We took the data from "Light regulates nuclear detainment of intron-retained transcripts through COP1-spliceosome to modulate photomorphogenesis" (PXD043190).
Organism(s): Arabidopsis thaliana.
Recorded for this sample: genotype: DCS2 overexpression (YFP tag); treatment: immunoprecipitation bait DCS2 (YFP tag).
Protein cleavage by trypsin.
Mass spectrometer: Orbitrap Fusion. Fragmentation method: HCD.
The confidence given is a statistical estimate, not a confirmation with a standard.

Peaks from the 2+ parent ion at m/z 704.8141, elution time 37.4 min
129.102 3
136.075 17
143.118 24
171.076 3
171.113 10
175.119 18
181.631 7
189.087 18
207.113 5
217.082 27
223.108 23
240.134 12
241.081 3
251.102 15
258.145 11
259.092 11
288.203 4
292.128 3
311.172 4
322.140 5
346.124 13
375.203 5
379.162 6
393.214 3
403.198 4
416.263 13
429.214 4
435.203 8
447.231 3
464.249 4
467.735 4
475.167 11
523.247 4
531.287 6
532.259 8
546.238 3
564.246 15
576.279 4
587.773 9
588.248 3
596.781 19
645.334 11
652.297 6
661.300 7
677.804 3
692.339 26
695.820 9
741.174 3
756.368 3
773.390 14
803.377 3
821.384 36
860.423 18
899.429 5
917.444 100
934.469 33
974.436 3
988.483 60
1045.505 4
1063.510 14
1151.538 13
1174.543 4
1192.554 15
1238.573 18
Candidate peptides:
#1 SEEELEKEMER, probability 99%
Mods: none
Calculated monoisotopic mass: 1407.6188 Da
Share of listed intensity explained: 57%
Cleavages seen: 9 of 10
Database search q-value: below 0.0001
Residues the ladder does not order: M9-E10
Fragment assignments: y1 (175.119), y3 (435.203), y4 (564.246), y5 (692.339), y6 (821.384), y7 (934.469), y7(2+) (467.735), y8 (1063.510), y8(2+) (532.259), y9 (1192.554), y9(2+) (596.781), y10(2+) (661.300), b2 (217.082), b3 (346.124), b4 (475.167), b5 (588.248), b8 (974.436), y4-H2O (546.238), y6-H2O (803.377), y7-NH3 (917.444), y8-H2O (1045.505), y9-H2O (1174.543), y9-H2O(2+) (587.773), y10-H2O(2+) (652.297), a2 (189.087), internal EK-H2O (240.134), internal EE-H2O (241.081), internal EK (258.145), internal EE (259.092)